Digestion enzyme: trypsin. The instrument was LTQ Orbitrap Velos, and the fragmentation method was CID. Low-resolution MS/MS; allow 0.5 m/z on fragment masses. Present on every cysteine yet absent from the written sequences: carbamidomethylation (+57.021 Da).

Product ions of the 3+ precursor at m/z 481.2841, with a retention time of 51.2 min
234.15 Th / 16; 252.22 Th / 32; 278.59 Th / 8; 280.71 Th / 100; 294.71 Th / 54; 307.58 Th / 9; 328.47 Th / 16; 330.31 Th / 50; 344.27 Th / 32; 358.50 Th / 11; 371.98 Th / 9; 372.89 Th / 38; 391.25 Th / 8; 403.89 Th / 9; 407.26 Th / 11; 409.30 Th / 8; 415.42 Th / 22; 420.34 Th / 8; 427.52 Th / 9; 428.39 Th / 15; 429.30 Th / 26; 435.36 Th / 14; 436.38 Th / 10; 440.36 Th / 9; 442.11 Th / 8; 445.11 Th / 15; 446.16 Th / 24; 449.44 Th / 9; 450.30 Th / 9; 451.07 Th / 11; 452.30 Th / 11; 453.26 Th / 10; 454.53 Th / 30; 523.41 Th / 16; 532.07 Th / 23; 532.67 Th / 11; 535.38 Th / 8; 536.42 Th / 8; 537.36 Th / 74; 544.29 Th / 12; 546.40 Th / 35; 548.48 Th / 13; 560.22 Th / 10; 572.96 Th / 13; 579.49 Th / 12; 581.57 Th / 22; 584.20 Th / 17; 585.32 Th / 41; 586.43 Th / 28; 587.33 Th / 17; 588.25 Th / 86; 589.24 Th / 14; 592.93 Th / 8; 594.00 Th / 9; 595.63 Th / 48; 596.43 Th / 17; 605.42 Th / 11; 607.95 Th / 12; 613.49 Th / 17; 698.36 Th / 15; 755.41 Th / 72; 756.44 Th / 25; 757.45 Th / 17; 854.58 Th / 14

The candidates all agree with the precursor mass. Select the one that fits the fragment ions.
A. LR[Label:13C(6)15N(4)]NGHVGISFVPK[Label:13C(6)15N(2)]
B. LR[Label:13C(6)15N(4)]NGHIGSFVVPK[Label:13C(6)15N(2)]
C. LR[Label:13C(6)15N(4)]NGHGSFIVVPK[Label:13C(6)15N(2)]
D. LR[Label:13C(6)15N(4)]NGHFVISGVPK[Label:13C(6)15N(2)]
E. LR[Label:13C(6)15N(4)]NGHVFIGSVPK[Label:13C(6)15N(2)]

A

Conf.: 99%
Fragment annotation: 234.15 [y2-H2O], 252.22 [y2 or a2], 294.71 [b5²⁺], 344.27 [b6²⁺], 372.89 [b7²⁺], 429.30 [b8²⁺], 537.36 [b10-H2O²⁺], 546.40 [b10²⁺], 585.32 [y5], 588.25 [b5], 589.24 [b5+i], 595.63 [b11²⁺], 698.36 [y6], 755.41 [y7], 756.44 [y7+i], 854.58 [y8]